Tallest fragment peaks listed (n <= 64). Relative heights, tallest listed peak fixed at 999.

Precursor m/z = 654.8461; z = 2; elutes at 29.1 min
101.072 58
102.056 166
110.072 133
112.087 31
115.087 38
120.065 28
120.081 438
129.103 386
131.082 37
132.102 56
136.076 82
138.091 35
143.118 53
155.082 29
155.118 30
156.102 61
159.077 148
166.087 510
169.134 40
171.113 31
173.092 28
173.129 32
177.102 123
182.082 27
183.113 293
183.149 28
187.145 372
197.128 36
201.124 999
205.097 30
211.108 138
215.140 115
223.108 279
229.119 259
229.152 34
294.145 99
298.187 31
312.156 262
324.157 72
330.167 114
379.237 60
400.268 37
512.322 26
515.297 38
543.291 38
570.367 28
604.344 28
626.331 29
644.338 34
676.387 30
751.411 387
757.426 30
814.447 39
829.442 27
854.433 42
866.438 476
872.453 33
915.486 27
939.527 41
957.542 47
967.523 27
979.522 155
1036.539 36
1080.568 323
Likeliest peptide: EVTLDGRTITGF
Certainty: confident, 99%
Modifications: none; Elemental formula: C57H93N15O20; Calculated mass: 1307.6721 Da; Backbone bonds with an ion: 8 of 11; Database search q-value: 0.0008; Source protein: Uncharacterized protein (NITMOv2_4476, A0A0K2GIT2); Protein positions: 154-165; Neutral mass: 1307.678 Da; Specificity: one end was not made by the enzyme
Assignments: 102.056 -> a1 | 112.087 -> imm(R-NH3) | 120.081 -> imm(F) | 131.082 -> internal-TG-CO | 159.077 -> internal-TG | 166.087 -> y1 | 187.145 -> internal-TL-CO | 197.128 -> internal-TL-H2O | 201.124 -> a2 | 205.097 -> y2-H2O | 211.108 -> b2-H2O | 215.140 -> internal-TL | 223.108 -> y2 | 229.119 -> b2 | 312.156 -> b3-H2O | 324.157 -> y3 | 330.167 -> b3 | 751.411 -> y7 | 854.433 -> b8-H2O | 866.438 -> y8 | 872.453 -> b8 | 967.523 -> b9-H2O | 979.522 -> y9 | 1080.568 -> y10

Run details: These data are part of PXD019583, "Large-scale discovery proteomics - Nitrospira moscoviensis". The sample comes from Nitrospira moscoviensis. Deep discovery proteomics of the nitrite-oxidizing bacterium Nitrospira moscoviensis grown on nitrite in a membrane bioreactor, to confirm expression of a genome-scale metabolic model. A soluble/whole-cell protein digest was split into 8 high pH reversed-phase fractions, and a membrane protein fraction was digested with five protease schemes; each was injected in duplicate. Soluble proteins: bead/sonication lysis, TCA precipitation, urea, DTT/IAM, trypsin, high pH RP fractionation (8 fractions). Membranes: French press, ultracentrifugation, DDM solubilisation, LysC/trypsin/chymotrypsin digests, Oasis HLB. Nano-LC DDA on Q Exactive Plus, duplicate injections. Experimental condition: strain: M-1; genome: NZ_CP011801.1; material: cells; medium: NOB mineral salts medium with nitrite; setting: membrane bioreactor, steady state; extract: membrane protein fraction (DDM solubilised). Enzyme used for proteolysis: chymotrypsin.